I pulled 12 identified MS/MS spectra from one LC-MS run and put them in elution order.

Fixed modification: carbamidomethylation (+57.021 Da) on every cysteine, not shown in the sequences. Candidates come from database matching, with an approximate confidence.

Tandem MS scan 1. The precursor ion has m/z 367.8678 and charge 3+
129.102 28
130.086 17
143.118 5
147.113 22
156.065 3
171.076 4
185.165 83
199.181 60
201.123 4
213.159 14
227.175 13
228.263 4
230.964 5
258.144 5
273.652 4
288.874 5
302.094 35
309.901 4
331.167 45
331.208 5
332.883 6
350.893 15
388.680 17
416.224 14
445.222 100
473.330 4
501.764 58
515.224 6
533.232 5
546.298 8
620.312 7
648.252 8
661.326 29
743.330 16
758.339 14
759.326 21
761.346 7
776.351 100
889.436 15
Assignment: VLIDDRNEK
How sure: 0.99
Explained intensity: 81% | Precursor neutral mass: 1100.582 Da
Fragment matches:
129.102 28 y1-H2O
130.086 17 y1-NH3
143.118 5 none
147.113 22 y1
156.065 3 none
171.076 4 none
185.165 83 a2
199.181 60 internal LI-CO
201.123 4 none
213.159 14 b2
227.175 13 internal LI
228.263 4 none
230.964 5 none
258.144 5 y2-H2O
273.652 4 y4²⁺
288.874 5 none
302.094 35 none
309.901 4 none
331.167 45 y5²⁺
331.208 5 none
332.883 6 none
350.893 15 none
388.680 17 y6²⁺
416.224 14 none
445.222 100 y7²⁺
473.330 4 none
501.764 58 y8²⁺
515.224 6 internal DRNE
533.232 5 none
546.298 8 y4
620.312 7 none
648.252 8 none
661.326 29 y5
743.330 16 none
758.339 14 y6-H2O
759.326 21 y6-NH3
761.346 7 none
776.351 100 y6
889.436 15 y7

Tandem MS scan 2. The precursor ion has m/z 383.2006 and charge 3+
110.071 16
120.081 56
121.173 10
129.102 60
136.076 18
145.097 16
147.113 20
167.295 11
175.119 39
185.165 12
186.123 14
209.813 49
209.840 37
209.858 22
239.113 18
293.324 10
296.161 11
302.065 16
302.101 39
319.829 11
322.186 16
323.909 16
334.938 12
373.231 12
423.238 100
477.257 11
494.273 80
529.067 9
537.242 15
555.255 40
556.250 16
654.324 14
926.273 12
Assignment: THTTNVATFR
How sure: 0.99
Explained intensity: 47% | Precursor neutral mass: 1146.580 Da
Fragment matches:
110.071 16 Imm-H
120.081 56 Imm-F
121.173 10 none
129.102 60 none
136.076 18 none
145.097 16 none
147.113 20 none
167.295 11 none
175.119 39 y1
185.165 12 none
186.123 14 none
209.813 49 none
209.840 37 none
209.858 22 none
239.113 18 b2
293.324 10 none
296.161 11 none
302.065 16 none
302.101 39 none
319.829 11 none
322.186 16 y2
323.909 16 none
334.938 12 none
373.231 12 none
423.238 100 y3
477.257 11 none
494.273 80 y4
529.067 9 none
537.242 15 b5-H2O
555.255 40 b5
556.250 16 none
654.324 14 b6
926.273 12 none

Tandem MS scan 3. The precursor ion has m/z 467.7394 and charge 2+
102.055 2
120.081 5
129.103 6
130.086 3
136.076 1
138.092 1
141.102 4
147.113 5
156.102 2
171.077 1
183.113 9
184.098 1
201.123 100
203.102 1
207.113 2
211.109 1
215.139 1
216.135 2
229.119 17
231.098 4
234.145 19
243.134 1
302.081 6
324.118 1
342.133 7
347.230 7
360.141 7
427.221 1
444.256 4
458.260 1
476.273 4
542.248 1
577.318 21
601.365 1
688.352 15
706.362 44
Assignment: DLETEISK
How sure: 0.99
Explained intensity: 87% | Precursor neutral mass: 933.464 Da
Fragment matches:
102.055 2 Imm-E
120.081 5 none
129.103 6 y1-H2O
130.086 3 y1-NH3
136.076 1 none
138.092 1 none
141.102 4 none
147.113 5 y1
156.102 2 none
171.077 1 none
183.113 9 none
184.098 1 none
201.123 100 a2
203.102 1 internal ET-CO
207.113 2 none
211.109 1 b2-H2O
215.139 1 internal LE-CO
216.135 2 y2-H2O
229.119 17 b2
231.098 4 internal ET
234.145 19 y2
243.134 1 internal LE
302.081 6 none
324.118 1 none
342.133 7 internal ETE-H2O
347.230 7 y3
360.141 7 internal ETE
427.221 1 none
444.256 4 none
458.260 1 y4-H2O
476.273 4 y4
542.248 1 none
577.318 21 y5
601.365 1 none
688.352 15 y6-H2O
706.362 44 y6

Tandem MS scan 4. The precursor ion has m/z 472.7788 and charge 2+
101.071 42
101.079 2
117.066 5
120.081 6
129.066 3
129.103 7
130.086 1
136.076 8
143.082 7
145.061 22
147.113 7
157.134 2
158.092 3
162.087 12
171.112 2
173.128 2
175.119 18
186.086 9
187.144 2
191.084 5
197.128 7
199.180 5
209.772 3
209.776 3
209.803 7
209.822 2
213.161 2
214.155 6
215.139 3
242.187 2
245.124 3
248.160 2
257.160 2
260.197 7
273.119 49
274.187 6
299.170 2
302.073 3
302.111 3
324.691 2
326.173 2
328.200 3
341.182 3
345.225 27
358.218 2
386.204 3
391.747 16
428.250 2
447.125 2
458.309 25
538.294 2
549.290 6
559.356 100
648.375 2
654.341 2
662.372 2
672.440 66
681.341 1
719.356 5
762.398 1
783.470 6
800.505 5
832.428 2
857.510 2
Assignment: SGQITIAVR
How sure: 0.99
Explained intensity: 75% | Precursor neutral mass: 943.543 Da
Fragment matches:
101.071 42 Imm-Q
101.079 2 none
117.066 5 a2
120.081 6 none
129.066 3 none
129.103 7 none
130.086 1 none
136.076 8 none
143.082 7 none
145.061 22 b2
147.113 7 none
157.134 2 none
158.092 3 y1-NH3
162.087 12 none
171.112 2 internal AV
173.128 2 none
175.119 18 y1
186.086 9 internal GQ
187.144 2 internal IT-CO
191.084 5 none
197.128 7 internal IT-H2O
199.180 5 none
209.772 3 none
209.776 3 none
209.803 7 none
209.822 2 none
213.161 2 none
214.155 6 none
215.139 3 internal IT
242.187 2 none
245.124 3 a3
248.160 2 none
257.160 2 y2-NH3
260.197 7 none
273.119 49 b3
274.187 6 y2
299.170 2 internal GQI
302.073 3 none
302.111 3 none
324.691 2 none
326.173 2 none
328.200 3 y3-NH3
341.182 3 none
345.225 27 y3
358.218 2 none
386.204 3 b4
391.747 16 y7-H2O²⁺
428.250 2 none
447.125 2 none
458.309 25 y4
538.294 2 none
549.290 6 none
559.356 100 y5
648.375 2 none
654.341 2 b7-NH3
662.372 2 none
672.440 66 y6
681.341 1 none
719.356 5 none
762.398 1 none
783.470 6 y7-NH3
800.505 5 y7
832.428 2 none
857.510 2 none

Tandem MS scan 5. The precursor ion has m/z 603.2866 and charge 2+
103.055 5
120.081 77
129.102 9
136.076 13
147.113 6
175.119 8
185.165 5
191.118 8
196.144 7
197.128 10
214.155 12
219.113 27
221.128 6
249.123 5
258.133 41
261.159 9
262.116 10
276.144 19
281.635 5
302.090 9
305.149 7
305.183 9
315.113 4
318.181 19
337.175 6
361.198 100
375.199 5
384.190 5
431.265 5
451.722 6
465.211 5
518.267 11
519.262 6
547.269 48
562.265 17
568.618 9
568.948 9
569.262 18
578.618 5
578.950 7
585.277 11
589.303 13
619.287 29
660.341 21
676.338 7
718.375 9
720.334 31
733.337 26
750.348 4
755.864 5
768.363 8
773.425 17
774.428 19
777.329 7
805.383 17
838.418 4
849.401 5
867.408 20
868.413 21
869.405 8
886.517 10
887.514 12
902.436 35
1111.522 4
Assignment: QLDMVDDLEK
How sure: 0.90
Explained intensity: 8% | Precursor neutral mass: 1204.559 Da
Fragment matches:
103.055 5 none
120.081 77 none
129.102 9 y1-H2O
136.076 13 none
147.113 6 y1
175.119 8 none
185.165 5 none
191.118 8 none
196.144 7 none
197.128 10 none
214.155 12 a2
219.113 27 none
221.128 6 none
249.123 5 none
258.133 41 none
261.159 9 none
262.116 10 none
276.144 19 none
281.635 5 none
302.090 9 none
305.149 7 none
305.183 9 none
315.113 4 none
318.181 19 none
337.175 6 none
361.198 100 none
375.199 5 none
384.190 5 none
431.265 5 none
451.722 6 none
465.211 5 none
518.267 11 none
519.262 6 none
547.269 48 none
562.265 17 none
568.618 9 none
568.948 9 none
569.262 18 none
578.618 5 none
578.950 7 none
585.277 11 none
589.303 13 none
619.287 29 y5
660.341 21 none
676.338 7 none
718.375 9 y6
720.334 31 none
733.337 26 none
750.348 4 none
755.864 5 none
768.363 8 none
773.425 17 none
774.428 19 none
777.329 7 none
805.383 17 none
838.418 4 none
849.401 5 y7
867.408 20 none
868.413 21 none
869.405 8 none
886.517 10 none
887.514 12 none
902.436 35 none
1111.522 4 none
Apparently also in the isolation window: FAVILAAGQGTR [z=2] - y1 175.119, b2 219.113, b3 318.181, b4 431.265, y5 518.267, y6 589.303, y7 660.341, y8 773.425

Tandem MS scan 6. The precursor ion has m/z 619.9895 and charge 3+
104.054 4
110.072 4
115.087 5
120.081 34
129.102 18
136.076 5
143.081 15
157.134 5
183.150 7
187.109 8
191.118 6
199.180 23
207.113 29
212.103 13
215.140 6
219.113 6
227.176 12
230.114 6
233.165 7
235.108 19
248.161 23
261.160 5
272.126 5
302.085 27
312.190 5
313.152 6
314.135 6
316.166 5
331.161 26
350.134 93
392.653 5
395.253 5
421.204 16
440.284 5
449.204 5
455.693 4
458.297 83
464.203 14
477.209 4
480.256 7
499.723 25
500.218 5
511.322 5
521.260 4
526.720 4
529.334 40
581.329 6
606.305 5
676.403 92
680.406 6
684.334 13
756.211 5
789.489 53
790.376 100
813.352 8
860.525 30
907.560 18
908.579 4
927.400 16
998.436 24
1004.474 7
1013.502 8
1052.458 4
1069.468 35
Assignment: LTHQSMDNAALFAPITK
How sure: 0.99
Explained intensity: 54% | Precursor neutral mass: 1856.947 Da
Fragment matches:
104.054 4 Imm-M
110.072 4 Imm-H
115.087 5 internal AA-CO
120.081 34 Imm-F
129.102 18 y1-H2O
136.076 5 none
143.081 15 internal AA
157.134 5 none
183.150 7 none
187.109 8 none
191.118 6 internal FA-CO
199.180 23 none
207.113 29 none
212.103 13 none
215.140 6 b2
219.113 6 internal FA
227.176 12 none
230.114 6 none
233.165 7 internal LF-CO
235.108 19 none
248.161 23 y2
261.160 5 internal LF
272.126 5 none
302.085 27 none
312.190 5 internal PIT
313.152 6 none
314.135 6 none
316.166 5 internal FAP
331.161 26 none
350.134 93 none
392.653 5 none
395.253 5 y7²⁺
421.204 16 none
440.284 5 y4-H2O
449.204 5 none
455.693 4 b8-NH3²⁺
458.297 83 y4
464.203 14 b8²⁺
477.209 4 none
480.256 7 b4
499.723 25 b9²⁺
500.218 5 none
511.322 5 y5-H2O
521.260 4 none
526.720 4 b10-NH3²⁺
529.334 40 y5
581.329 6 none
606.305 5 none
676.403 92 y6
680.406 6 none
684.334 13 none
756.211 5 none
789.489 53 y7
790.376 100 none
813.352 8 b7
860.525 30 y8
907.560 18 none
908.579 4 none
927.400 16 b8
998.436 24 b9
1004.474 7 none
1013.502 8 none
1052.458 4 b10-NH3
1069.468 35 b10

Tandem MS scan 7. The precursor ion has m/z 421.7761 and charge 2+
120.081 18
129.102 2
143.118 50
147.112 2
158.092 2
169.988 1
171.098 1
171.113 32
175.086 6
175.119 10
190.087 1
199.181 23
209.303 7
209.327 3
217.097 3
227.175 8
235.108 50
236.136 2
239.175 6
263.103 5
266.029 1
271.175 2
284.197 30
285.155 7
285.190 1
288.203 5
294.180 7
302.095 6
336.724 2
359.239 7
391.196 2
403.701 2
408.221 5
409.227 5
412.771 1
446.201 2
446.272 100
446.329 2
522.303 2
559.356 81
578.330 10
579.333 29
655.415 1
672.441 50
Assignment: GLLISAIR
How sure: 0.99
Explained intensity: 68% | Precursor neutral mass: 841.538 Da
Fragment matches:
120.081 18 none
129.102 2 none
143.118 50 a2
147.112 2 none
158.092 2 y1-NH3
169.988 1 none
171.098 1 none
171.113 32 b2
175.086 6 none
175.119 10 y1
190.087 1 none
199.181 23 internal LL-CO
209.303 7 none
209.327 3 none
217.097 3 none
227.175 8 internal LL
235.108 50 none
236.136 2 none
239.175 6 none
263.103 5 none
266.029 1 none
271.175 2 y2-NH3
284.197 30 b3
285.155 7 none
285.190 1 none
288.203 5 y2
294.180 7 none
302.095 6 none
336.724 2 y6²⁺
359.239 7 y3
391.196 2 none
403.701 2 none
408.221 5 none
409.227 5 none
412.771 1 precursor-H2O²⁺
446.201 2 none
446.272 100 y4
446.329 2 none
522.303 2 none
559.356 81 y5
578.330 10 none
579.333 29 none
655.415 1 y6-NH3
672.441 50 y6

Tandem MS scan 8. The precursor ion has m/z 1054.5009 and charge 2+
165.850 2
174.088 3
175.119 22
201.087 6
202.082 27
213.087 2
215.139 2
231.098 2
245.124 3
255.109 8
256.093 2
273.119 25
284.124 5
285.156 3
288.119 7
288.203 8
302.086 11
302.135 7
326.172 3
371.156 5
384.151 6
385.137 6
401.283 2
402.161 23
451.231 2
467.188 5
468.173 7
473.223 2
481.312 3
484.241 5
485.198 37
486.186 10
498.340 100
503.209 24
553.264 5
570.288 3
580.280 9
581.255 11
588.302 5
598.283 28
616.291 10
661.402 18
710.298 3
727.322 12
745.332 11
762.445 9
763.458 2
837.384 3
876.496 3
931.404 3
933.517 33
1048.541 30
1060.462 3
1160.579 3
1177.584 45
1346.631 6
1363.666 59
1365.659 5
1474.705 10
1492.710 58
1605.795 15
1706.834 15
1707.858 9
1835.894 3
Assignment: NSAETIEWEDGNTYPLIR
How sure: 0.99
Explained intensity: 88% | Precursor neutral mass: 2106.987 Da
Fragment matches:
165.850 2 none
174.088 3 a2
175.119 22 y1
201.087 6 internal AE
202.082 27 b2
213.087 2 internal ET-H2O
215.139 2 internal TI
231.098 2 internal ET
245.124 3 a3
255.109 8 b3-H2O
256.093 2 b3-NH3
273.119 25 b3
284.124 5 internal AET-H2O
285.156 3 none
288.119 7 internal SAE
288.203 8 y2
302.086 11 none
302.135 7 internal AET
326.172 3 none
371.156 5 none
384.151 6 b4-H2O
385.137 6 b4-NH3
401.283 2 y3
402.161 23 b4
451.231 2 none
467.188 5 none
468.173 7 none
473.223 2 internal ETIE
481.312 3 y4-NH3
484.241 5 none
485.198 37 b5-H2O
486.186 10 b5-NH3
498.340 100 y4
503.209 24 b5
553.264 5 none
570.288 3 none
580.280 9 none
581.255 11 none
588.302 5 a6
598.283 28 b6-H2O
616.291 10 b6
661.402 18 y5
710.298 3 none
727.322 12 b7-H2O
745.332 11 b7
762.445 9 y6
763.458 2 none
837.384 3 none
876.496 3 y7
931.404 3 b8
933.517 33 y8
1048.541 30 y9
1060.462 3 b9
1160.579 3 none
1177.584 45 y10
1346.631 6 y11-NH3
1363.666 59 y11
1365.659 5 none
1474.705 10 y12-H2O
1492.710 58 y12
1605.795 15 y13
1706.834 15 y14
1707.858 9 none
1835.894 3 y15

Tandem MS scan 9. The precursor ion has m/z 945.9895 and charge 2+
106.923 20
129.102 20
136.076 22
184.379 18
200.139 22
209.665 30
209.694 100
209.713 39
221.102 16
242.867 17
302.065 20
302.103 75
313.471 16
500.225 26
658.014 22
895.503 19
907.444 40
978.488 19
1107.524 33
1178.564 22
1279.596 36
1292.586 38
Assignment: GAVATVLTAEAPNPFGYGR
How sure: 0.90
Explained intensity: 29% | Precursor neutral mass: 1889.964 Da
Fragment matches:
106.923 20 none
129.102 20 none
136.076 22 Imm-Y
184.379 18 none
200.139 22 a3
209.665 30 none
209.694 100 none
209.713 39 none
221.102 16 none
242.867 17 none
302.065 20 none
302.103 75 none
313.471 16 none
500.225 26 none
658.014 22 none
895.503 19 none
907.444 40 y8
978.488 19 y9
1107.524 33 y10
1178.564 22 y11
1279.596 36 y12
1292.586 38 none

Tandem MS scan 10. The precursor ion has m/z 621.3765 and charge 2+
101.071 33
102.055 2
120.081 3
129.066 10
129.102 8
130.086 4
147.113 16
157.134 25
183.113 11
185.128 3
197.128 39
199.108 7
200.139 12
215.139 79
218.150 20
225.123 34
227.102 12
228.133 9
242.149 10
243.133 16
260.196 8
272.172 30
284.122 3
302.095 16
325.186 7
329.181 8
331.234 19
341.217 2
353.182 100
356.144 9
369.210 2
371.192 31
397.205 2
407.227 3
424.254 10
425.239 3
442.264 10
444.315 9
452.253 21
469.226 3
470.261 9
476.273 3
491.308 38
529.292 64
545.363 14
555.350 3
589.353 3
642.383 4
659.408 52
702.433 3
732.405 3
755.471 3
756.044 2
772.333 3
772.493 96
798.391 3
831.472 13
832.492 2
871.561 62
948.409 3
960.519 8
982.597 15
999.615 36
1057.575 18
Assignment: EIQVLNTLLAK
How sure: 0.99
Explained intensity: 70% | Precursor neutral mass: 1240.738 Da
Fragment matches:
101.071 33 Imm-Q
102.055 2 a1
120.081 3 none
129.066 10 none
129.102 8 y1-H2O
130.086 4 y1-NH3
147.113 16 y1
157.134 25 none
183.113 11 none
185.128 3 none
197.128 39 none
199.108 7 none
200.139 12 y2-H2O
215.139 79 a2
218.150 20 y2
225.123 34 b2-H2O
227.102 12 none
228.133 9 internal QV
242.149 10 internal IQ
243.133 16 b2
260.196 8 none
272.172 30 none
284.122 3 none
302.095 16 none
325.186 7 none
329.181 8 internal LNT
331.234 19 y3
341.217 2 internal IQV
353.182 100 b3-H2O
356.144 9 none
369.210 2 none
371.192 31 b3
397.205 2 none
407.227 3 none
424.254 10 none
425.239 3 none
442.264 10 a4
444.315 9 y4
452.253 21 b4-H2O
469.226 3 none
470.261 9 b4
476.273 3 none
491.308 38 y9-H2O²⁺
529.292 64 none
545.363 14 y5
555.350 3 none
589.353 3 none
642.383 4 y6-NH3
659.408 52 y6
702.433 3 none
732.405 3 none
755.471 3 y7-NH3
756.044 2 none
772.333 3 none
772.493 96 y7
798.391 3 none
831.472 13 none
832.492 2 none
871.561 62 y8
948.409 3 none
960.519 8 none
982.597 15 y9-NH3
999.615 36 y9
1057.575 18 none
Apparently also in the isolation window: AIPEELLSEIK [z=2] - b2 185.128, y2 260.196, y4 476.273, y5 589.353, y8 960.519, y9 1057.575

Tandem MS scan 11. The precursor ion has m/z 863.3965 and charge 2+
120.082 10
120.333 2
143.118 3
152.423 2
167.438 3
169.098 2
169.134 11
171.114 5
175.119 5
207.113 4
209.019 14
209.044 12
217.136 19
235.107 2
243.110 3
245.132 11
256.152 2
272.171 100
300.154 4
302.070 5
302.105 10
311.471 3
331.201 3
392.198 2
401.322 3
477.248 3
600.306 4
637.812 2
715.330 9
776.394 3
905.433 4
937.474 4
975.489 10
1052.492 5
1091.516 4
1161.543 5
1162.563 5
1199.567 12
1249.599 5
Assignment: SFNQSAWEGLESWGK
How sure: 0.90
Explained intensity: 12% | Precursor neutral mass: 1724.778 Da
Fragment matches:
120.082 10 Imm-F
120.333 2 none
143.118 3 none
152.423 2 none
167.438 3 none
169.098 2 none
169.134 11 none
171.114 5 none
175.119 5 none
207.113 4 a2
209.019 14 none
209.044 12 none
217.136 19 none
235.107 2 b2
243.110 3 none
245.132 11 none
256.152 2 none
272.171 100 none
300.154 4 none
302.070 5 none
302.105 10 none
311.471 3 none
331.201 3 none
392.198 2 none
401.322 3 none
477.248 3 y4
600.306 4 none
637.812 2 none
715.330 9 none
776.394 3 y7
905.433 4 y8
937.474 4 none
975.489 10 none
1052.492 5 none
1091.516 4 y9
1161.543 5 none
1162.563 5 y10
1199.567 12 none
1249.599 5 y11

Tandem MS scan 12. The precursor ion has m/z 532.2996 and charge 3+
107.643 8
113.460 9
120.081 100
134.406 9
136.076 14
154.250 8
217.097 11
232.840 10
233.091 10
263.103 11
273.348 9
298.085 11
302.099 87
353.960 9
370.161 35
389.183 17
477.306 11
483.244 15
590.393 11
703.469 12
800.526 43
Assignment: FDLSQGFPLLTTKK
How sure: 0.90
Explained intensity: 42% | Precursor neutral mass: 1593.877 Da
Fragment matches:
107.643 8 none
113.460 9 none
120.081 100 Imm-F
134.406 9 none
136.076 14 none
154.250 8 none
217.097 11 none
232.840 10 none
233.091 10 none
263.103 11 b2
273.348 9 none
298.085 11 none
302.099 87 none
353.960 9 none
370.161 35 none
389.183 17 none
477.306 11 y4
483.244 15 none
590.393 11 y5
703.469 12 y6
800.526 43 y7

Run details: Label-free proteomics of water kefir lactic acid bacteria (Lactobacillus nagelii and Lactobacillus hordei) grown alone or in co-culture with Saccharomyces cerevisiae, to predict metabolic exchange between bacteria and yeast. Cultures were grown in water kefir medium for 10 h in triplicate; this dataset holds a single-culture L. hordei run. Sample details: organism: Liquorilactobacillus hordei; strain: TMW 1.1822; material: whole culture cells; treatment: none (single culture); time: 10 hour; medium: water kefir medium. Digestion was done with trypsin. The measurements used Q Exactive HF as the mass spectrometer and HCD for fragmentation.